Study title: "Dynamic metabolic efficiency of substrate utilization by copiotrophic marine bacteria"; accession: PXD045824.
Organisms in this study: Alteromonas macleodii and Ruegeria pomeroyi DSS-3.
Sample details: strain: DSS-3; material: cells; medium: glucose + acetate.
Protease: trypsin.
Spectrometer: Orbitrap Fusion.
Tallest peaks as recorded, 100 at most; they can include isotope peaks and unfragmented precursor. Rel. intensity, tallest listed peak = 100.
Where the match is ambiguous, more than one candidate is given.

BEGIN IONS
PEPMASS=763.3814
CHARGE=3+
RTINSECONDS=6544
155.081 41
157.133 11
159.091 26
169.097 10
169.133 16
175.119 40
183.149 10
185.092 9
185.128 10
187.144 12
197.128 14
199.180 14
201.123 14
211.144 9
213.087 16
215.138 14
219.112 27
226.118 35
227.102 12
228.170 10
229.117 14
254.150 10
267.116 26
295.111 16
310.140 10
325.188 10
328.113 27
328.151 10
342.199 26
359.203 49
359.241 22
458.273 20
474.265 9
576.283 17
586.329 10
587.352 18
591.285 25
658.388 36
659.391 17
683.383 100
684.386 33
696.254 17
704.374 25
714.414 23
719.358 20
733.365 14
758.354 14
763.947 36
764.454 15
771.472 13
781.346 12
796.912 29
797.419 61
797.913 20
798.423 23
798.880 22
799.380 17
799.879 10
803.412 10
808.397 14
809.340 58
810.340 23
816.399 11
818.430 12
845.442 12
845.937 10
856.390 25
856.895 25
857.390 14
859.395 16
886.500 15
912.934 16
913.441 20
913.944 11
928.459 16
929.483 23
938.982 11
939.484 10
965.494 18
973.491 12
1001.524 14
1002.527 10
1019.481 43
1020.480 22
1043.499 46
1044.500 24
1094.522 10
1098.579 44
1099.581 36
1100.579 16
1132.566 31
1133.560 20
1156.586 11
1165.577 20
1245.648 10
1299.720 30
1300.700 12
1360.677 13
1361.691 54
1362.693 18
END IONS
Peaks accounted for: 175.119 [y1+], 325.188 [int PQV], 342.199 [y6++], 359.203 [y3+], 458.273 [y4+], 586.329 [y5+], 683.383 [y6+], 684.386 [y6+ M+1], 696.254 [b7+], 781.346 [a8+], 797.419 [y7+], 798.423 [y7+ M+1], 809.340 [b8+], 810.340 [b8+ M+1], 928.459 [y8+], 1019.481 [b10+], 1020.480 [b10+ M+1], 1043.499 [y9+], 1044.500 [y9+ M+1], 1132.566 [b11+], 1133.560 [b11+ M+1], 1156.586 [y10+], 1245.648 [b12+], 1360.677 [b13+]
Peptide candidates:
1. AADDADHLPLLIDMNPQVPSR (99%)
Formula: C98H158N28O33S
Backbone bonds with an ion: 12 of 20
Order not shown by the fragments: A1-H7, P9-L10, P19-S20
Apparently also in the isolation window: YMEPETYATTPDDIALDAIR/3 at m/z 762.36, with 295.111 [b2+], 359.241 [y3+], 474.265 [y4+], 587.352 [y5+], 658.388 [y6+], 771.472 [y7+], 886.500 [y8+], 1001.524 [y9+], 1098.579 [y10+]